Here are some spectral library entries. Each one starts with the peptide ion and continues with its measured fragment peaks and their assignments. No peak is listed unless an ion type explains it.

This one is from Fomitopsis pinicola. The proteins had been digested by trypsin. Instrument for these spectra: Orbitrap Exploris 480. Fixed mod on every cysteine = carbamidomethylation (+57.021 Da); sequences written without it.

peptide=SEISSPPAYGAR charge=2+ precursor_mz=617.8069
175.119|12 y1
183.112|5 IS-H2O internal
189.087|37 a2
201.124|11 IS internal
217.082|100 b2
312.155|7 b3-H2O
330.167|13 b3
366.195|30 y7 2+
634.329|32 y6
714.363|13 y7-NH3
731.384|96 y7
818.414|47 y8
905.445|96 y9
1018.531|17 y10
Confidence: near certain, 99%